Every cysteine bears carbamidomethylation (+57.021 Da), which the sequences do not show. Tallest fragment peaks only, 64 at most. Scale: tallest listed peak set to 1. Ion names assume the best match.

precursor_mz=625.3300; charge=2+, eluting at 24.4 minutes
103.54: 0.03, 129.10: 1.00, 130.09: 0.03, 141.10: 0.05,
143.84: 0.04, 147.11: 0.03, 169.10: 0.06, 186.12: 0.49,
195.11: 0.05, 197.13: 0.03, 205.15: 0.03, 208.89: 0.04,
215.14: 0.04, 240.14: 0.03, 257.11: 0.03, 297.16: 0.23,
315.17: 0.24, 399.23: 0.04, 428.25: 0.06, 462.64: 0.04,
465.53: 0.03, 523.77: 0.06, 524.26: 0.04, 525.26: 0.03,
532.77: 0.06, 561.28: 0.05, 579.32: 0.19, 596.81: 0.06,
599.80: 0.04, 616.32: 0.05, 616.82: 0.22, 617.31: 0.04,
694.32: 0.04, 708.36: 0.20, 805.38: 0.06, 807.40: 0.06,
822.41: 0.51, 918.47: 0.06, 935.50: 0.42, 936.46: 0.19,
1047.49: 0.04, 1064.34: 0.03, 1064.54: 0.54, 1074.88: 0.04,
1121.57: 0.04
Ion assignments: 147.11 [y1 +K]; 579.32 [y4 +FRE]; 708.36 [y5 +E]; 822.41 [y6 +N]; 935.50 [y7 +L]; 1064.54 [y8 +E]; 532.77 [y8++]; 596.81 [y9++ +K]; 186.12 [b2 +GK]; 315.17 [b3 +E]; 428.25 [b4 +L]; 129.10 [y1-H2O]; 130.09 [y1-NH3]; 805.38 [y6-NH3]; 918.47 [y7-NH3]; 1047.49 [y8-NH3]; 523.77 [y8-H2O++]; 524.26 [y8-NH3++]; 169.10 [b2-NH3]; 297.16 [b3-H2O]; 525.26 [b5-NH3]; 616.32 [prec-H2O++]; 616.82 [prec-NH3++]
Candidate sequences:
#1 GKELNEFREK - 99%
Mods: none
Theoretical neutral mass: 1248.6463 Da
Precursor error: -0.6 ppm
Share of listed intensity explained: 82%
Measured neutral mass: 1248.645 Da
Residues whose order the peaks leave open: F7-E9

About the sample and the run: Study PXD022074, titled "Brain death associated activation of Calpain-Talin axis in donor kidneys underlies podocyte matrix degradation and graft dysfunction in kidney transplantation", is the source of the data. Sample origin: Homo sapiens. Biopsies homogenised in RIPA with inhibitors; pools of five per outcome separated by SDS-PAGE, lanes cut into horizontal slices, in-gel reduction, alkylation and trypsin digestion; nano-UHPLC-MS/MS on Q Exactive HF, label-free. Sample conditions: run type: fraction series; material: kidney cortex biopsy, pooled; fraction: gel slice 22. For digestion, trypsin was used. The instrument in this experiment was Q Exactive HF.